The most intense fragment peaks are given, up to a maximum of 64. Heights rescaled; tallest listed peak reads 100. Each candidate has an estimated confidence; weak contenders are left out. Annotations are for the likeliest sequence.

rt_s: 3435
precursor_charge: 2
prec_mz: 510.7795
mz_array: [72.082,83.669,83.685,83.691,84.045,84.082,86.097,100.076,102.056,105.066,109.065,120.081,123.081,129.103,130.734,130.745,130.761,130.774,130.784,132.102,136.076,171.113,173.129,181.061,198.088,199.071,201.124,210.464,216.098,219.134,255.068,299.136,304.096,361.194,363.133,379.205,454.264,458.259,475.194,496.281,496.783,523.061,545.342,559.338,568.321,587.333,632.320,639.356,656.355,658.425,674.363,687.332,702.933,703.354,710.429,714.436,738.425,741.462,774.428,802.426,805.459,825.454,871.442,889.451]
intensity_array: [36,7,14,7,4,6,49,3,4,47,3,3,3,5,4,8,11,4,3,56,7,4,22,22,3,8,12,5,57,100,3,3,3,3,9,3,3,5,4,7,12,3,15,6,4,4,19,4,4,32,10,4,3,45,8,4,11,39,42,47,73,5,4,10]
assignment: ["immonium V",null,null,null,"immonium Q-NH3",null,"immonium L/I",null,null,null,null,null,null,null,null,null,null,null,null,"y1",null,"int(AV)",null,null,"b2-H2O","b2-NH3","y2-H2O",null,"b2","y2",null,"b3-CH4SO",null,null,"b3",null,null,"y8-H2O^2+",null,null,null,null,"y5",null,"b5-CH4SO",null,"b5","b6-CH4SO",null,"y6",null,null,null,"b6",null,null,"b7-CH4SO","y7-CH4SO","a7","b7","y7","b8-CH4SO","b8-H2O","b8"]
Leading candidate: SQM[+15.9949]LRAVSL
Confidence: 0.99
Monoisotopic mass: 1019.5434 Da; Matched intensity: 72%; Bond coverage: 7 of 8; From protein: Bromodomain adjacent to zinc finger domain protein 2A (BAZ2A, Q9UIF9); Observed mass: 1019.544 Da; Order not shown by the fragments: S1-Q2

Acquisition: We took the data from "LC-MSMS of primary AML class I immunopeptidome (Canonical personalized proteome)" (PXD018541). Taxon: Homo sapiens. Recorded for this sample: material: leukemic blasts; clinical group: acute myeloid leukemia; extract: MHC class I peptides. No enzymatic digestion preceded the measurement of these peptides. For these measurements the instrument was Q Exactive HF.